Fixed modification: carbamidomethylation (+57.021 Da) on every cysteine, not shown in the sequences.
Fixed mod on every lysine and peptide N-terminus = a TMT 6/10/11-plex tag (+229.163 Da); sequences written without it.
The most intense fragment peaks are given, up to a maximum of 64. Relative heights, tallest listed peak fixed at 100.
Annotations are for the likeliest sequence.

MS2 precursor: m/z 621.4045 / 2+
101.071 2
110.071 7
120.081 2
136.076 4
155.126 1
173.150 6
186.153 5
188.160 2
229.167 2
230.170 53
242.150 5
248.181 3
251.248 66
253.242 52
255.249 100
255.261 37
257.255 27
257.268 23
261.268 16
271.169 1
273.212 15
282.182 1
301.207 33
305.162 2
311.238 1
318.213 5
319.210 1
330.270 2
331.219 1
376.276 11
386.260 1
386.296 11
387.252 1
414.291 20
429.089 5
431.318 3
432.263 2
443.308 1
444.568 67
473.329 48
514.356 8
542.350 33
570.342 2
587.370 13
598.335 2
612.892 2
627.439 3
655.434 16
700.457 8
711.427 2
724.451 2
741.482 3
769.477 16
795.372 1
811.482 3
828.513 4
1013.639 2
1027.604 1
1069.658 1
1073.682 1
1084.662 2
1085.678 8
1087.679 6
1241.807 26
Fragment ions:
  376.276 y1
  473.329 y2
  587.370 y3
  700.457 y4
  828.513 y5
  301.207 b1
  414.291 b2
  542.350 b3
  655.434 b4
  769.477 b5
  570.342 y3-17
  811.482 y5-17
  273.212 a1
  386.296 a2
  514.356 a3
  627.439 a4
  741.482 a5
  612.892 parent-17^2
  101.071 immonium Q
  230.170 tag ion
Leading candidate: AIQLNPK (0.99)
Error: +2.9 ppm | Cleavages seen: 6 of 6 | Protein: Regulator of microtubule dynamics protein 1 (A0A3Q2DIT2) | Location: 195-201 | Species: Cyprinodon variegatus | Precursor neutral mass: 1240.794 Da | Order taken from the database: none

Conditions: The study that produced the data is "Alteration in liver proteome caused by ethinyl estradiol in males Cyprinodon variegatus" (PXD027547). Biological source: Cyprinodon variegatus. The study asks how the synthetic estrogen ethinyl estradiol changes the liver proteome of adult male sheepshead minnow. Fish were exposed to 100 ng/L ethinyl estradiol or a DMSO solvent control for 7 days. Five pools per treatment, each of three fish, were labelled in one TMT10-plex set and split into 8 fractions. Proteolysis: trypsin. Instrument for these spectra: LTQ Orbitrap Elite.